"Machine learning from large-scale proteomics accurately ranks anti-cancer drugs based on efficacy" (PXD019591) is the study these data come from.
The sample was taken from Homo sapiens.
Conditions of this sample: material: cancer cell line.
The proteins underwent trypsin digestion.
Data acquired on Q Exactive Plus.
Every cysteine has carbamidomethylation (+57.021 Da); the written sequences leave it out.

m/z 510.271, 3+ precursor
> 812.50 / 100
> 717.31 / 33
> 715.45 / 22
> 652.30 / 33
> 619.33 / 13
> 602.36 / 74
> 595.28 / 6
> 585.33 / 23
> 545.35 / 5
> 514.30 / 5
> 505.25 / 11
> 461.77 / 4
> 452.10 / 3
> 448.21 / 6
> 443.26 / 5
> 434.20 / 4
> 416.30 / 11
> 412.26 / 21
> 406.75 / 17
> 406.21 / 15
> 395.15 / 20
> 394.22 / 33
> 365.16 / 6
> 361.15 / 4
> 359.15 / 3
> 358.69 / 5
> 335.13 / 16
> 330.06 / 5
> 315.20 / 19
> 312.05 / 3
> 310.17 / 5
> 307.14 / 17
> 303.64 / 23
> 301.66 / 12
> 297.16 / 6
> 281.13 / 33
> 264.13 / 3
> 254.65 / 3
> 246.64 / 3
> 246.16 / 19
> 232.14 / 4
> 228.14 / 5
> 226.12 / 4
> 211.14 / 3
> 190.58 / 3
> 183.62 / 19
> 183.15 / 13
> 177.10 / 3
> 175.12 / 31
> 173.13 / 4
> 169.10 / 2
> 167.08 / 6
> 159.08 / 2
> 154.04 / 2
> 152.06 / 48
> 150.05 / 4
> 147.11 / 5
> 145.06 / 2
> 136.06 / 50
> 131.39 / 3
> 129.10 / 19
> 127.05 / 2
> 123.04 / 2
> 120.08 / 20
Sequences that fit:
#1 ARS(+79.97)PPQPLGELKR, secure
Chemical formula: C63H110N21O21P
Theoretical neutral mass: 1527.7923 Da
Intensity explained: 47%
Backbone bonds with an ion: 8 of 12
Protein: Uncharacterized protein MISP3 (MISP3, Q96FF7)
Protein's organism: Homo sapiens
Matched peaks: 175.12 [y1], 416.30 [y3], 545.35 [y4], 602.36 [y5], 715.45 [y6], 812.50 [y7], 406.75 [y7++], 228.14 [b2], 395.15 [b3], 717.31 [b6], 359.15 [b6++], 585.33 [y5-NH3], 297.16 [b3-H3PO4], 394.22 [b4-H3PO4], 619.33 [b6-H3PO4], 310.17 [b6-H3PO4++], 358.69 [b7-H3PO4++], 183.15 [int. PL-CO], 211.14 [int. PL], 226.12 [int. PQ]